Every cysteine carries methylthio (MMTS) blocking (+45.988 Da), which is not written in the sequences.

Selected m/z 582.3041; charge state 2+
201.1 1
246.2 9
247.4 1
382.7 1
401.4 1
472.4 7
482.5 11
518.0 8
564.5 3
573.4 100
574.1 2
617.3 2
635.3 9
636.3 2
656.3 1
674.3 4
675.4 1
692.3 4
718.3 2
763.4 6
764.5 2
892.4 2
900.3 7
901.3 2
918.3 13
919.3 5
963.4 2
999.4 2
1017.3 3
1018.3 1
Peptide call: EAAEKYPEVK
P(correct): 0.90
Close rivals: none
PTMs: none
Formula: C52H82N12O18
Matched intensity: 93%
Backbone bonds with an ion: 8 of 9
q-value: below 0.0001
From protein: Isocitrate dehydrogenase [NAD] subunit, mitochondrial (BEMITA_LOCUS4779, A0A9P0A730)
Species: Bemisia tabaci
Observed mass: 1162.594 Da
Stretches of unproven order: P7-E8
What each peak is:
573.4  p-H2O++
918.3  b8
482.5  y8++
635.3  y5
246.2  y2
518.0  y9++
900.3  b8-H2O
472.4  y4
763.4  y6
919.3  b8 M+1
692.3  b6
674.3  b6-H2O
1017.3  b9
636.3  y5 M+1
892.4  y7
963.4  y8
764.5  y6 M+1
999.4  b9-H2O
617.3  y5-H2O
1018.3  b9 M+1

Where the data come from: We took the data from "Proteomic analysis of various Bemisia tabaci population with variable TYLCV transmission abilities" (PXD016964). Sample source (organism): Bemisia tabaci. The sample: material: whole adult insects; medium: cotton seedlings. Protease for the digest: trypsin. Spectra from LTQ Orbitrap Velos. The fragment scans are low resolution (about ±0.5 m/z).